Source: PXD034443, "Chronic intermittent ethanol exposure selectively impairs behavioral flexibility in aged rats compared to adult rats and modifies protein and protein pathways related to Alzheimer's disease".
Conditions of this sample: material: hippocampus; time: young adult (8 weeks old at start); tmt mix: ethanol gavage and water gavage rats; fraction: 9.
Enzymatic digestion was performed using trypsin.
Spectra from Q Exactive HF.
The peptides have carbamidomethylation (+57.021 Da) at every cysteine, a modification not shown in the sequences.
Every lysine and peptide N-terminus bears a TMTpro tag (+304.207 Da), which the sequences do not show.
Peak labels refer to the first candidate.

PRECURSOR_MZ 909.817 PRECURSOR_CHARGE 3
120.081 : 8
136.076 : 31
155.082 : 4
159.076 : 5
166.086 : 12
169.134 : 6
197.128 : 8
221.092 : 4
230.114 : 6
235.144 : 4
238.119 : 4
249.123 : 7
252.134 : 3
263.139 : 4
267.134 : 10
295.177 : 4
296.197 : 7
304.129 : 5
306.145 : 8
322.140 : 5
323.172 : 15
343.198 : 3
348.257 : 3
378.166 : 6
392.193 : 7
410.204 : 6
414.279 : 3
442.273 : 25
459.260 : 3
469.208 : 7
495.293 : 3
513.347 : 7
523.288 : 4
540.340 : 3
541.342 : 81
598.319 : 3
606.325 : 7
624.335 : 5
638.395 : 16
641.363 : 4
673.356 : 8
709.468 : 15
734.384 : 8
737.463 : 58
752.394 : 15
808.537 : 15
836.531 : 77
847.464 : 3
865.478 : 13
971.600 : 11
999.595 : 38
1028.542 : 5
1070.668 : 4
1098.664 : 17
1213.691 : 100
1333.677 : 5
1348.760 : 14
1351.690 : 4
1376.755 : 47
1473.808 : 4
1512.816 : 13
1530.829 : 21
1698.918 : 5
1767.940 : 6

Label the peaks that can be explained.
m/z 120.081: imm. F
m/z 136.076: imm. Y
m/z 155.082: int. PG
m/z 159.076: int. AS
m/z 166.086: y1
m/z 169.134: int. VP-CO
m/z 197.128: int. VP
m/z 221.092: int. YG
m/z 230.114: int. TQ
m/z 235.144: int. VY-CO
m/z 249.123: y2-H2O
m/z 252.134: int. PGP
m/z 263.139: int. VY
m/z 267.134: y2
m/z 296.197: int. VPV
m/z 304.129: int. YGT-H2O
m/z 306.145: y3-H2O
m/z 322.140: int. YGT
m/z 323.172: int. PGPA
m/z 343.198: int. LTQ
m/z 378.166: int. YVD
m/z 410.204: int. PGPAS
m/z 414.279: a1
m/z 442.273: b1
m/z 459.260: int. PVVY
m/z 469.208: y4-H2O
m/z 513.347: a2
m/z 523.288: int. PGPASL
m/z 541.342: b2
m/z 598.319: int. PASLTQ
m/z 638.395: b3
m/z 673.356: int. PVVYVD
m/z 709.468: a4
m/z 737.463: b4
m/z 808.537: a5
m/z 836.531: b5
m/z 971.600: a6
m/z 999.595: b6
m/z 1070.668: a7
m/z 1098.664: b7
m/z 1213.691: b8
m/z 1333.677: y13-H2O
m/z 1348.760: a9
m/z 1351.690: y13
m/z 1376.755: b9
m/z 1473.808: b10
m/z 1512.816: b11-H2O
m/z 1530.829: b11
m/z 1698.918: b13
m/z 1767.940: b14-H2O

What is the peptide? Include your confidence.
{"HVPVVYVDYPGPASLTQIYGTF": "confident"}